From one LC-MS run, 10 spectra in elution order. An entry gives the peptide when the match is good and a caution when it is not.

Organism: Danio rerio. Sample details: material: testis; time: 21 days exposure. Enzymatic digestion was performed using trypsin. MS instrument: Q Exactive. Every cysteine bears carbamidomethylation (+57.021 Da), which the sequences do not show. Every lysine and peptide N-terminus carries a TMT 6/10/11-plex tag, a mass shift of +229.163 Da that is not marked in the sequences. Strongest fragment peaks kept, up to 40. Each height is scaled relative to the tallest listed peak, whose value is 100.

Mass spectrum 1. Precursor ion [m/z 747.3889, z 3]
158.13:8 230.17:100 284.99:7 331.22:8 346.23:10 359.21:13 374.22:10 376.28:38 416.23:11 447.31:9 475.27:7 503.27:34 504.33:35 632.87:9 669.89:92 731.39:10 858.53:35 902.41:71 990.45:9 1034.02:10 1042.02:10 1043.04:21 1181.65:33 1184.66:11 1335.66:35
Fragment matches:
intact tag: 230.17
a_1: 331.22
b_1: 359.21
y_1: 376.28
b_2: 416.23
a_3: 475.27
b_3: 503.27
y_11-NH3^2: 632.87
y_12^2: 669.89
y_7: 858.53
b_7: 902.41
Interpretation: EGSP(ox)GNDGPP(ox)GRP(ox)GAAGIK
Match probability: 0.35

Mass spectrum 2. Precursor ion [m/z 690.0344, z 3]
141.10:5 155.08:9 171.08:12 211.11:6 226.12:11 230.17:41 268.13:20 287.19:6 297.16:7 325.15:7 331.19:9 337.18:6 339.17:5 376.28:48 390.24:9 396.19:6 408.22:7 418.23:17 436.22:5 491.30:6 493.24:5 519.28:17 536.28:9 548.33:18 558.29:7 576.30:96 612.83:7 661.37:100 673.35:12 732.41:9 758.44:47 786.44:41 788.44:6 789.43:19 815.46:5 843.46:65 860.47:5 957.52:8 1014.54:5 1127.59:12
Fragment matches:
internal-GP: 155.08
internal-P(ox)G: 171.08
intact tag: 230.17
b_1: 287.19
y_4^2: 331.19
internal-PGPS: 339.17
y_1: 376.28
a_2: 390.24
internal-PGPSG: 396.19
b_2: 418.23
internal-PPGPS: 436.22
y_2: 491.30
internal-PPGPSG: 493.24
b_3: 519.28
y_3: 548.33
b_4-H2O: 558.29
b_4: 576.30
y_11^2: 612.83
y_4: 661.37
b_5: 673.35
y_5: 732.41
a_6: 758.44
b_6: 786.44
y_6: 789.43
a_7: 815.46
b_7: 843.46
y_10: 1127.59
Interpretation: GMTGPIGPPGPSGAP(ox)GDK selected as M+1
Match probability: 0.85

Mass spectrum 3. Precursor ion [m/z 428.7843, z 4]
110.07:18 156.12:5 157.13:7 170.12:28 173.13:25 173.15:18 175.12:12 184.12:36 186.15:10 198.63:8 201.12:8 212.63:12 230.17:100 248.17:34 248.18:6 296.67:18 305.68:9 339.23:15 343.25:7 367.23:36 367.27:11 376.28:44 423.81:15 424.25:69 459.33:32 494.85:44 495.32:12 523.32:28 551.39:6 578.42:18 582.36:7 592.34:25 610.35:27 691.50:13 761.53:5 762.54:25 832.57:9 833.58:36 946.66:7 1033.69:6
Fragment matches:
imm. H: 110.07
internal-SL-CO: 173.13
b_1^2: 184.12
internal-SL: 201.12
b_2^2: 212.63
intact tag: 230.17
b_4-H2O^2: 296.67
b_4^2: 305.68
a_1: 339.23
b_1: 367.23
y_2^2: 367.27
y_1: 376.28
y_3^2: 423.81
b_2: 424.25
y_4^2: 459.33
y_5^2: 494.85
a_3: 495.32
b_3: 523.32
y_6^2: 551.39
a_4: 582.36
b_4-H2O: 592.34
b_4: 610.35
Interpretation: HGVSLAALKK selected as M+1
Match probability: 0.99

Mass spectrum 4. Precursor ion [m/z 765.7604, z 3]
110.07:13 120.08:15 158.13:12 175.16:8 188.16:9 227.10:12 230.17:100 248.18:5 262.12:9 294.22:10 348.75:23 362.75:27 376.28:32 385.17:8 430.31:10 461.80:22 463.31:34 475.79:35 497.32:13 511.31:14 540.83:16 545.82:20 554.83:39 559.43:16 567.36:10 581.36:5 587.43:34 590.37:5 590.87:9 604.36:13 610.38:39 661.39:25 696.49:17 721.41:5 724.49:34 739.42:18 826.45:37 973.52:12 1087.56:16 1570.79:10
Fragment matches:
imm. H: 110.07
imm. F: 120.08
internal-PE: 227.10
intact tag: 230.17
internal-NF: 262.12
b_1^2: 294.22
b_2^2: 362.75
y_1: 376.28
internal-PEAS: 385.17
y_2: 463.31
b_4^2: 475.79
b_5^2: 511.31
b_6-H2O^2: 545.82
b_6^2: 554.83
a_1: 559.43
b_1: 587.43
b_7^2: 604.36
y_3: 610.38
b_8^2: 661.39
a_2: 696.49
y_4-H2O: 721.41
b_2: 724.49
y_4: 739.42
y_5: 826.45
y_6: 973.52
y_7: 1087.56
y_12: 1570.79
Interpretation: KHPEASVNFSEFSK selected as M+1
Match probability: 0.99

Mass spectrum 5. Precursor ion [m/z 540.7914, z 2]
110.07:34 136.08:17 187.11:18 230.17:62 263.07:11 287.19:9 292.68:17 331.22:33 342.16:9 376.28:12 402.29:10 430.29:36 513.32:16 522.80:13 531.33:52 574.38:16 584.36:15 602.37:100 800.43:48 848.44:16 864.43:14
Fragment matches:
intact tag: 230.17
internal-M(ox)D: 263.07
b_1: 331.22
a_2: 402.29
b_2: 430.29
b_3-H2O: 513.32
b_3: 531.33
a_4: 574.38
b_4-H2O: 584.36
b_4: 602.37
b_6-CH4SO: 800.43
b_6: 864.43
Interpretation: TVTAM(ox)DVV
Match probability: 0.99

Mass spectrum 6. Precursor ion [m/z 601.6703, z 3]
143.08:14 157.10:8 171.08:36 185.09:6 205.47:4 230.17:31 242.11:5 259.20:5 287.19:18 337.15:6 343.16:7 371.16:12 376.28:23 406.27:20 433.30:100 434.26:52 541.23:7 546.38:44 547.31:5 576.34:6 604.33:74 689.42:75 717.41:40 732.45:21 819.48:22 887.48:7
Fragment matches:
internal-P(ox)G-CO: 143.08
internal-PS-CO: 157.10
internal-P(ox)G: 171.08
internal-PS: 185.09
intact tag: 230.17
internal-GPS: 242.11
a_1: 259.20
b_1: 287.19
internal-PSGE: 371.16
y_1: 376.28
a_2: 406.27
y_2: 433.30
b_2: 434.26
internal-P(ox)GPSGE: 541.23
y_3: 546.38
b_3: 547.31
a_4: 576.34
b_4: 604.33
a_5: 689.42
b_5: 717.41
y_5: 732.45
y_6: 819.48
b_7: 887.48
Interpretation: GFP(ox)GLP(ox)GPSGEIGK
Match probability: 0.75

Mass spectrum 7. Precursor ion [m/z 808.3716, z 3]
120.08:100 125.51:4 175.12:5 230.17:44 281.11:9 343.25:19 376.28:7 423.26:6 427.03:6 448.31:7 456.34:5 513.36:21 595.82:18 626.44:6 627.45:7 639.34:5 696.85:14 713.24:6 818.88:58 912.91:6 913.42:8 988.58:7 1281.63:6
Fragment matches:
imm. F: 120.08
intact tag: 230.17
y_2: 281.11
b_3^2: 423.26
b_6^2: 595.82
b_7^2: 639.34
b_8^2: 696.85
b_10^2: 818.88
b_12^2: 912.91
b_12^2+i: 913.42
Interpretation: KEESEESDEDMGFGLFD selected as M+1
Match probability: 0.90

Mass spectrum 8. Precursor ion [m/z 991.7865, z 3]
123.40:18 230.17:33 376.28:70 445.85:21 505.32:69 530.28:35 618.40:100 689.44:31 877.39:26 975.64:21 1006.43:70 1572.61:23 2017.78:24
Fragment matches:
intact tag: 230.17
y_1: 376.28
y_2: 505.32
b_3: 530.28
y_3: 618.40
y_4: 689.44
b_6: 877.39
b_7: 1006.43
Interpretation: NADMSEEM(ox)QQDAVECATQALEK selected as M+1
Match probability: 0.40
Could also be: NADMSEEM(ox)QQ(deam)DAVECATQALEK (prob. 0.15); NADMSEEM(ox)QQDAVECATQ(deam)ALEK (prob. 0.15); NADMSEEM(ox)Q(deam)QDAVECATQALEK (prob. 0.15)
Either deamidation, or the instrument picked a heavier isotope.

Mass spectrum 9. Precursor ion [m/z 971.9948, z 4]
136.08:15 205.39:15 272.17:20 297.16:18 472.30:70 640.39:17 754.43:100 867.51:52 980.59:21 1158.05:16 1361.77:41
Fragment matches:
imm. Y: 136.08
y_2: 272.17
internal-APQ: 297.16
b_2: 472.30
b_4: 640.39
b_5: 754.43
b_6: 867.51
b_7: 980.59
y_12: 1361.77
Interpretation: EIPANIIYEDDQCIAFNDVAPQAPTHFLVVPR selected as M+3
Match probability: 0.45
Could also be: EIPANIIYEDDQCIAFN(deam)DVAPQAPTHFLVVPR selected as M+2 (prob. 0.10)
Either deamidation, or the instrument picked a heavier isotope.

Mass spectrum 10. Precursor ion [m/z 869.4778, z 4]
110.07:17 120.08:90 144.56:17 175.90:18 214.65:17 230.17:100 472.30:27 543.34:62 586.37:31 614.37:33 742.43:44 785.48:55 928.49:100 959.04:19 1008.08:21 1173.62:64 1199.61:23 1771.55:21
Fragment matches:
imm. F: 120.08
intact tag: 230.17
b_2: 472.30
b_3: 543.34
y_5: 586.37
b_4: 614.37
b_5: 742.43
b_7: 928.49
y_17^2: 1008.08
y_10: 1173.62
b_10: 1199.61
Interpretation: ELAAQADVDGFLVGGASLKPEFVDIINAR selected as M+1
Match probability: 0.90